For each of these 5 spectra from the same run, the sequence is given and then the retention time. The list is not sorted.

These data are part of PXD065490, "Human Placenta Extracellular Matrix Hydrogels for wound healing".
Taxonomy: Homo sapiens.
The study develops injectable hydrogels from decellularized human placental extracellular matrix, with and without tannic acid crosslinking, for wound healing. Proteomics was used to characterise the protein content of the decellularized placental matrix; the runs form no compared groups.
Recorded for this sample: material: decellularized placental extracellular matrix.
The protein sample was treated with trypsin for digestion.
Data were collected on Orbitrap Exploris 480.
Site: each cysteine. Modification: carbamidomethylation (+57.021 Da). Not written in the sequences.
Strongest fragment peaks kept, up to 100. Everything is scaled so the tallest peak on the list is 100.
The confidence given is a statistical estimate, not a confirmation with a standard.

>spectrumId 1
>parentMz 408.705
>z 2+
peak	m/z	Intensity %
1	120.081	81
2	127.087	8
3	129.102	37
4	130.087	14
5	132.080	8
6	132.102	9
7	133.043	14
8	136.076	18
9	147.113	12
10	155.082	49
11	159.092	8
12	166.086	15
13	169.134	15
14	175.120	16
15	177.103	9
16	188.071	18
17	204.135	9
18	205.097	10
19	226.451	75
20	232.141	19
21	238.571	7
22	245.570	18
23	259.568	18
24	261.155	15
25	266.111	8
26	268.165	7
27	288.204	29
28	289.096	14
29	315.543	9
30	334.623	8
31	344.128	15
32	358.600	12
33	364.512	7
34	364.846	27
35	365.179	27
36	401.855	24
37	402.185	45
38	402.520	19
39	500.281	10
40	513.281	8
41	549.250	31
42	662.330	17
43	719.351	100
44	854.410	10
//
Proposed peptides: {"PGLCQGGK": "high, 99%"}
Explained peaks:
a2: 127.087
y1-H2O: 129.102
y1-NH3: 130.087
imm(C(cam)): 133.043
y1: 147.113
b2: 155.082
y2: 204.135
y3: 261.155
b3: 268.165
int LCQ: 402.185
y5: 549.250
y6: 662.330
y7: 719.351
tR = 25.9 min

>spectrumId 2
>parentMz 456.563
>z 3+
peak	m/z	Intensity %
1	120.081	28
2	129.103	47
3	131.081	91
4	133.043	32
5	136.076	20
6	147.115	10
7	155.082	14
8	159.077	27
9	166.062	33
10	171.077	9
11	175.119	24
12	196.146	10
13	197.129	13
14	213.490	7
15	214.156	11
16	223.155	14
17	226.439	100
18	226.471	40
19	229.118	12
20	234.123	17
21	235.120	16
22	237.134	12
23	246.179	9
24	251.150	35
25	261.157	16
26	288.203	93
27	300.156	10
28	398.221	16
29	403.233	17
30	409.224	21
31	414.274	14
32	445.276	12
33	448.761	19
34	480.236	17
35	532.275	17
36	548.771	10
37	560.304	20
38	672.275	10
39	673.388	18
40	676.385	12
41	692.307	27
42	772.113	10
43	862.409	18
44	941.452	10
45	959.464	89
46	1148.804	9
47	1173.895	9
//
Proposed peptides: {"SAIHPGLCEDLR": "high, 99%"}
Explained peaks:
a2: 131.081
imm(C(cam)): 133.043
int PG: 155.082
b2: 159.077
y1: 175.119
int IH-CO: 223.155
int DL: 229.118
int HP: 235.120
int IH: 251.150
y2: 288.203
y3: 403.233
b4: 409.224
y8++: 480.236
y4: 532.275
y9++: 548.771
b7: 676.385
y5: 692.307
y7: 862.409
y8-H2O: 941.452
y8: 959.464
tR = 12.1 min

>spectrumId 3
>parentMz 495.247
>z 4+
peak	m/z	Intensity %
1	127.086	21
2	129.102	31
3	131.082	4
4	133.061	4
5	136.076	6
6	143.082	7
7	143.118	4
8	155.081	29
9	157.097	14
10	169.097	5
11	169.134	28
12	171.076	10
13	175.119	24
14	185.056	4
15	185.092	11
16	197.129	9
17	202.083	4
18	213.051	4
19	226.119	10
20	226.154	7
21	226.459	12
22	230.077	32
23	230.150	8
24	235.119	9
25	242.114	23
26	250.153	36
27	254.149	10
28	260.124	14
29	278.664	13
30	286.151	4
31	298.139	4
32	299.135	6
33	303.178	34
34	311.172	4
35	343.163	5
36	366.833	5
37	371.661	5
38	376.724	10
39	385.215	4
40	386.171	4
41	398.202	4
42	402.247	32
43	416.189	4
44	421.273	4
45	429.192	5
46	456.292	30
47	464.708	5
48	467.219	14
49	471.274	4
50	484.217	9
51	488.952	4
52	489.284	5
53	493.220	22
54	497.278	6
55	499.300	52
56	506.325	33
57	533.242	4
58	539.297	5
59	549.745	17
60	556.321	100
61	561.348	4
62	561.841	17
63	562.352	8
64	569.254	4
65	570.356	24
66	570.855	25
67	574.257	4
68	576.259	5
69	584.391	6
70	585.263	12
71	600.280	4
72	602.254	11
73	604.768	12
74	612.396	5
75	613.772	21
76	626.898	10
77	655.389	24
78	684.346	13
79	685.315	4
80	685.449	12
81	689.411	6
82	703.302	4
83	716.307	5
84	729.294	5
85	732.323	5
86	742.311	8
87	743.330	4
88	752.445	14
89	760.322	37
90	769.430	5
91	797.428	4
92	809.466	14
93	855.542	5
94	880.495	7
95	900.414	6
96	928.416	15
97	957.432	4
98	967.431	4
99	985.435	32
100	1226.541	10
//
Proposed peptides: {"SGDRGETGPAGP(ox)AGPVGPVGAR": "fairly high, 90%"}
Explained peaks:
int GP-CO: 127.086
int VG-CO: 129.102
int GP(ox)-CO: 143.082
int GP: 155.081
int VG: 157.097
int PA: 169.097
int PV-CO: 169.134
int GP(ox): 171.076
y1: 175.119
int P(ox)A: 185.092
int PV: 197.129
int GPA: 226.119
int AGP(ox): 242.114
y5++: 250.153
int GPV: 254.149
y6++: 278.664
y3-NH3: 286.151
int GP(ox)AG: 299.135
y3: 303.178
int GPVG: 311.172
b8-H2O++: 371.661
y8++: 376.724
y4: 402.247
b4: 416.189
b9++: 429.192
b10++: 464.708
b11-H2O++: 484.217
b11++: 493.220
y11++: 497.278
y5: 499.300
y6-NH3: 539.297
b12++: 549.745
y6: 556.321
a6: 574.257
b13-H2O++: 576.259
b13++: 585.263
b6: 602.254
b14-H2O++: 604.768
b14++: 613.772
y7: 655.389
b7: 703.302
a8: 732.323
b8-H2O: 742.311
y8: 752.445
b8: 760.322
y9: 809.466
y10: 880.495
a10: 900.414
b10: 928.416
b11-H2O: 967.431
b11: 985.435
b14: 1226.541
tR = 9.1 min

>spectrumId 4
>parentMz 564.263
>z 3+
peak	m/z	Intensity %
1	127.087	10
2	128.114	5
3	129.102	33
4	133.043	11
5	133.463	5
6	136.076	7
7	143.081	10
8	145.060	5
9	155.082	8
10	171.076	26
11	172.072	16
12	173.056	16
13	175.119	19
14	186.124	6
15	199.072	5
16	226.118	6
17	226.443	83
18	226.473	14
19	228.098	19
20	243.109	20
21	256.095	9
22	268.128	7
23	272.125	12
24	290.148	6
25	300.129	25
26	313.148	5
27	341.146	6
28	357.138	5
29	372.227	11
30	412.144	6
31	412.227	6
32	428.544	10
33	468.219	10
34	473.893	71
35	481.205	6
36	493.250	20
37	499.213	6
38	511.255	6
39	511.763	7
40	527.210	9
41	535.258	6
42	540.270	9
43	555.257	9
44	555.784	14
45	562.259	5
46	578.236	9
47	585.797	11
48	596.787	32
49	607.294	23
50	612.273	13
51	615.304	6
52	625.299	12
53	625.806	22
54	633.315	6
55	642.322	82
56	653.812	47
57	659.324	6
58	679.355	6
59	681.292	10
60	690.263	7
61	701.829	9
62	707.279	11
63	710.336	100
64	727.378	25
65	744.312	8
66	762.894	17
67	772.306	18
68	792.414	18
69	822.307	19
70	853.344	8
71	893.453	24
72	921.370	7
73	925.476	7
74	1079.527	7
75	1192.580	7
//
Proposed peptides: {"DGVP(ox)GGP(ox)GETGKNGGFGR": "fairly high, 90%"}
Explained peaks:
a2: 145.060
b2: 173.056
y1: 175.119
int P(ox)GG: 228.098
b3: 272.125
int P(ox)GGP(ox): 341.146
y15+++: 473.893
b6-H2O: 481.205
y5: 493.250
b6: 499.213
y10++: 511.763
int P(ox)GGP(ox)GE: 527.210
y11++: 540.270
y12++: 596.787
y6: 607.294
b7: 612.273
y13++: 625.299
y14++: 653.812
y15-NH3++: 701.829
y15++: 710.336
y8: 792.414
y9: 893.453
y11: 1079.527
y12: 1192.580
tR = 9.0 min

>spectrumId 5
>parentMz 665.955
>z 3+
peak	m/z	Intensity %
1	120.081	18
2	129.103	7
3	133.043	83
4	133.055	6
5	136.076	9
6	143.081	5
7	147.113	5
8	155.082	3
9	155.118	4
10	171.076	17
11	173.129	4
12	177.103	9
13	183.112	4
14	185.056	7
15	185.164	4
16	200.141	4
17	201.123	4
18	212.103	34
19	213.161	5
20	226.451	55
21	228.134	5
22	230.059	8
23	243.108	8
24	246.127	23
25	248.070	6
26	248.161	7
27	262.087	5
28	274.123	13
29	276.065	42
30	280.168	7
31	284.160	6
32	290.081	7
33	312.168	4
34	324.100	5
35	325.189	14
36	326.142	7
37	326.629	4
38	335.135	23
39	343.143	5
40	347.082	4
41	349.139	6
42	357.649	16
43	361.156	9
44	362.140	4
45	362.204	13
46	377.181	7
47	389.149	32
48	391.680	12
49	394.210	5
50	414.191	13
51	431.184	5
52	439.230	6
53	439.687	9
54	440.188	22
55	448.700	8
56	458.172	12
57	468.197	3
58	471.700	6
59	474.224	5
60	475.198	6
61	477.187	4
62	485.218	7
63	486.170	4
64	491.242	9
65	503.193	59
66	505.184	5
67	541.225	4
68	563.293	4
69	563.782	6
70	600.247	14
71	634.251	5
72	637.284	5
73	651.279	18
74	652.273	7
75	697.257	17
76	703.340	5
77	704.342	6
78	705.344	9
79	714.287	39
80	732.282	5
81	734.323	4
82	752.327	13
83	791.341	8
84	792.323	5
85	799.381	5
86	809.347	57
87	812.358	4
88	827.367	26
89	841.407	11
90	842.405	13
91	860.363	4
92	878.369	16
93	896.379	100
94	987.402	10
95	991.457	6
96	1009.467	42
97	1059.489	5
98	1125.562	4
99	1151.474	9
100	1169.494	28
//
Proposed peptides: {"CDLNPNICLSGTCENTK": "high, 99%"}
Explained peaks:
y1-H2O: 129.103
a1: 133.043
y1: 147.113
int LS-CO: 173.129
int LS-H2O: 183.112
int LN-CO: 200.141
int LS: 201.123
int NP: 212.103
int LN: 228.134
y4++: 246.127
a2: 248.070
y2: 248.161
int TC: 262.087
int IC: 274.123
b2: 276.065
int CE: 290.081
int LNP: 325.189
y5++: 326.142
a3: 361.156
y3: 362.204
b3: 389.149
int LNPN: 439.230
y8-H2O++: 439.687
y4-NH3: 474.224
a4: 475.198
int PNIC: 485.218
b4-NH3: 486.170
y4: 491.242
b4: 503.193
b5: 600.247
y5-NH3: 634.251
y5: 651.279
b6-NH3: 697.257
b6: 714.287
y6: 752.327
y7-H2O: 791.341
y7-NH3: 792.323
a7: 799.381
y7: 809.347
b7: 827.367
y8-H2O: 878.369
y8: 896.379
b8: 987.402
y9-H2O: 991.457
y9: 1009.467
y10-H2O: 1151.474
y10: 1169.494
tR = 26.9 min